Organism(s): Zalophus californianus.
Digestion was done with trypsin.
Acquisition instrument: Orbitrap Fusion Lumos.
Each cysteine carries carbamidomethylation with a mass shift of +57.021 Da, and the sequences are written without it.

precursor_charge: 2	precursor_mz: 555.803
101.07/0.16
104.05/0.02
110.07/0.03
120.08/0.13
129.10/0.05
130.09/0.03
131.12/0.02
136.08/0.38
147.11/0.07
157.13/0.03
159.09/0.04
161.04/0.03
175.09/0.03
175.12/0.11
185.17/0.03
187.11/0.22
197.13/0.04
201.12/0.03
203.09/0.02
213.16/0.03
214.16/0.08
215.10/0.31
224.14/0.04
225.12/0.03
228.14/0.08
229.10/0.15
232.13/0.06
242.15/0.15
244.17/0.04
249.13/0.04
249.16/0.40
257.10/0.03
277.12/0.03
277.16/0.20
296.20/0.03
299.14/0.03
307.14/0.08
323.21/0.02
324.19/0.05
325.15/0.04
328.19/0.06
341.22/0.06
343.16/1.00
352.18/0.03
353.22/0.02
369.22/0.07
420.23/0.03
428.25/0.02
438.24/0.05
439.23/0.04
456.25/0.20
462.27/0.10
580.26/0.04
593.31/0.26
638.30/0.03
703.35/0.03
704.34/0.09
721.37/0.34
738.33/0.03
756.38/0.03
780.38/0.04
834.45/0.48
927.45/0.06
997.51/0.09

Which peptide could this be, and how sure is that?
LYLQMSSLR [0.99]

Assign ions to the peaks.
y7 834.45
a2 249.16
imm. Y 136.08
y6 721.37
y5 593.31
b2 277.16
imm. Q 101.07
y1 175.12
y4 462.27
y8 997.51
y6-NH3 704.34
y6-H2O 703.35
y6-H2O^2+ 352.18
imm. M 104.05

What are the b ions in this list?
b2.